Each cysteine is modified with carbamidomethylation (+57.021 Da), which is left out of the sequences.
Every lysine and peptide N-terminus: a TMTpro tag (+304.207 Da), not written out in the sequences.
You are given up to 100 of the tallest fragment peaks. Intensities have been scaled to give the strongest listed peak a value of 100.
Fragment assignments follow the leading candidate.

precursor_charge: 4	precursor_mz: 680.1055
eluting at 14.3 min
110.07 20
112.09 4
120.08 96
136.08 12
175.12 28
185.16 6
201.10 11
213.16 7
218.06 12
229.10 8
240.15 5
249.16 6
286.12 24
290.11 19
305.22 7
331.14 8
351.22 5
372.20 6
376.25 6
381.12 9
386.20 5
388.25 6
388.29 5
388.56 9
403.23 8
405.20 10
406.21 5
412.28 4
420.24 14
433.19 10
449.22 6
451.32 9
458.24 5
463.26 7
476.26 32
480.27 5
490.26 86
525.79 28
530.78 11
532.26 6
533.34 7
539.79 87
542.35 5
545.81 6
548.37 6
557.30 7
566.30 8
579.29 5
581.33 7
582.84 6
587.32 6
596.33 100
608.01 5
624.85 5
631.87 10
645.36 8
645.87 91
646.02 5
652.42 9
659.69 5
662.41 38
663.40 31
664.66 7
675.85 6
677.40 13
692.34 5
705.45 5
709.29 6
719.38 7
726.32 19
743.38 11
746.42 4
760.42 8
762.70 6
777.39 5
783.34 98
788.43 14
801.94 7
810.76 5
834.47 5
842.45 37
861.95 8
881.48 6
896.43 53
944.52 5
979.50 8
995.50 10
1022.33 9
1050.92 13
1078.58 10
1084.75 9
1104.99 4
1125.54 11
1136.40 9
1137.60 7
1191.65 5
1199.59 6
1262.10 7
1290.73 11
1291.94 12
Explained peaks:
imm. H: 110.07
imm. R-NH3: 112.09
imm. F: 120.08
imm. Y: 136.08
y1: 175.12
int VL-CO: 185.16
int PM-CO: 201.10
int VL: 213.16
int GC: 218.06
int PM: 229.10
int PMG: 286.12
int IGC: 331.14
b3^2: 372.20
int GCY: 381.12
y3-NH3: 386.20
y3: 403.23
b1: 420.24
int PMGF: 433.19
b9^3: 463.26
b5^2: 490.26
b6-H2O^2: 530.78
int PMGFV: 532.26
b6^2: 539.79
b2: 557.30
y4: 566.30
b7-H2O^2: 587.32
b7^2: 596.33
b8^2: 645.87
precursor-NH3^4: 675.85
y5-NH3: 709.29
y5: 726.32
b3: 743.38
y6: 783.34
b11^2: 788.43
b4: 842.45
b12^2: 861.95
y7: 896.43
b5: 979.50
y8: 995.50
b6: 1078.58
y9-NH3: 1125.54
b7: 1191.65
y10: 1199.59
b8: 1290.73
Matches: {"DHWVHVLVPMGFVIGCYLDR": "high"}
Modified residues: only the fixed ones; Calculated monoisotopic mass: 2716.3943 Da; Error: -0.5 ppm; Matched intensity: 67%; Bonds covered: 18 of 19; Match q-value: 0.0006; Taxon: Homo sapiens; Stretches of unproven order: L18-D19

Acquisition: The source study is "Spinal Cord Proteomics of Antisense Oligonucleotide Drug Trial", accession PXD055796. Derived from Homo sapiens. The protein sample was treated with trypsin for digestion. Spectra from Orbitrap Astral, fragmentation method HCD.